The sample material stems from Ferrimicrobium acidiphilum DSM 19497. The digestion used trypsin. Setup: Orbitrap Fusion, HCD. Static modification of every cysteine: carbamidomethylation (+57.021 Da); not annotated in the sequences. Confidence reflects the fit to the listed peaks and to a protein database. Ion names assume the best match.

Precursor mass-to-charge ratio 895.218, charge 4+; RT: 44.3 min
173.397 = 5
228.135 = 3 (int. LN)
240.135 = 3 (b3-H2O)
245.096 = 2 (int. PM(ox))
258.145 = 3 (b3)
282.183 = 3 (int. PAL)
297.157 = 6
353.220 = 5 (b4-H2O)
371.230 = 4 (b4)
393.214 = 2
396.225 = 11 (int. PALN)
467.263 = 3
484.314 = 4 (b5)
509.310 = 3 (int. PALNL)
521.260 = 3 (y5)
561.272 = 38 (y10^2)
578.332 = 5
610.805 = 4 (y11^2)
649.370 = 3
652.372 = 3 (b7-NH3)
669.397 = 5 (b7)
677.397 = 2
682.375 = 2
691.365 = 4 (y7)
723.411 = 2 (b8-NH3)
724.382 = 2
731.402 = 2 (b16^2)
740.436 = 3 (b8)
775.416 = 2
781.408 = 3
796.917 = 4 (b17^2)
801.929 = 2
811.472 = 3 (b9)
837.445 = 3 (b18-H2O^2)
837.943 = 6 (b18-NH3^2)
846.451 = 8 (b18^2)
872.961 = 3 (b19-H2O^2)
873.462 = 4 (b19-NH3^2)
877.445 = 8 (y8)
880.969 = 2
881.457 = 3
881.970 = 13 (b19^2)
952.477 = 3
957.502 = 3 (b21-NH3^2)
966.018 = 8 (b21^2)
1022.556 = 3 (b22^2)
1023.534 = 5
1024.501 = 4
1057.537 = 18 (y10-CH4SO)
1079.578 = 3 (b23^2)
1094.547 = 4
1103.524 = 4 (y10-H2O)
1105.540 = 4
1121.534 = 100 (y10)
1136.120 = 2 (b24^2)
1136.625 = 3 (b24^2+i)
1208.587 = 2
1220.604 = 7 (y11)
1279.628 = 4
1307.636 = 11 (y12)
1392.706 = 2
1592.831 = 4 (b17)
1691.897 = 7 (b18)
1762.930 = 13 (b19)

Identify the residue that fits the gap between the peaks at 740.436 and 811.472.
A residue mass of 71.037, that of alanine (A), matches the observed gap of 71.036.

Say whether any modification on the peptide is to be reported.
Yes. Reportable: oxidation on M28.

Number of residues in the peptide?
36 residues in total.

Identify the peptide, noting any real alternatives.
1. AVSLLNAAAGNGIAHTMVAPALNLSVPM(ox)WGLSGTEK 0.99

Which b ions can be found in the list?
b3, b4, b5, b7, b8, b9, b16, b17, b18, b19, b21, b22, b23 and b24.